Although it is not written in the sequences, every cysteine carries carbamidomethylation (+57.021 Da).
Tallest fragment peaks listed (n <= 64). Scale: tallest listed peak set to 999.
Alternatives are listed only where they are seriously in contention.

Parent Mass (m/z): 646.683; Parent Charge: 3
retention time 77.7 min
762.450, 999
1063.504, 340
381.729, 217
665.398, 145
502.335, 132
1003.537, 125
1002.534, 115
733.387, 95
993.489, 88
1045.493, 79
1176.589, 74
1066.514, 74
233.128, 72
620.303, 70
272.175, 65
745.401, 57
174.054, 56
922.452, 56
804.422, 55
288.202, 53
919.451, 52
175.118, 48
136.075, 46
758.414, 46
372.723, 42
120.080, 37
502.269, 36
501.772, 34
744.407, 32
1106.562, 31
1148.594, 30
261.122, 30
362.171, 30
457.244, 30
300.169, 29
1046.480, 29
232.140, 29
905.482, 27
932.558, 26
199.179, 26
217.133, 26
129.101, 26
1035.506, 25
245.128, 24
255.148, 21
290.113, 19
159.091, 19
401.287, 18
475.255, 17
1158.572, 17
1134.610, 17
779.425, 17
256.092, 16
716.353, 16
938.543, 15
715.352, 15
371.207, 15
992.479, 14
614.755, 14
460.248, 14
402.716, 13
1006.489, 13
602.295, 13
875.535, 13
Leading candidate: KAEQYLADSGIPYTIIR
How sure: 0.50
Next best: KAEQYLADSGLPYTIIR 0.50
Leucine and isoleucine cannot be told apart here.
Peak assignments, assuming the first: y6 = 762.450; b10 = 1063.504; y6^2 = 381.729; y5 = 665.398; y4 = 502.335; b6 = 733.387; b10-18 = 1045.493; b11 = 1176.589; internal PY-28 = 233.128; b5 = 620.303; b7 = 804.422; y2 = 288.202; b8 = 919.451; y1 = 175.118; imm Y = 136.075; y6-18^2 = 372.723; a11 = 1148.594; internal PY = 261.122; internal PYT = 362.171; b4 = 457.244; b10-17 = 1046.480; y8 = 932.558; a10 = 1035.506; y3 = 401.287; internal IPYT = 475.255; b11-18 = 1158.572; y10 = 1134.610; b7^2 = 402.716; b9 = 1006.489; b5-18 = 602.295; y7 = 875.535

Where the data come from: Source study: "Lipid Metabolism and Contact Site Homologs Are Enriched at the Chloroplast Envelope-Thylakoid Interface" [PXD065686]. Derived from Lathyrus oleraceus. Conditions of this sample: material: chloroplast membrane fraction; extract: sucrose gradient membrane fraction, in-gel tryptic digest. The proteins underwent trypsin digestion. Acquisition was done on Orbitrap Eclipse.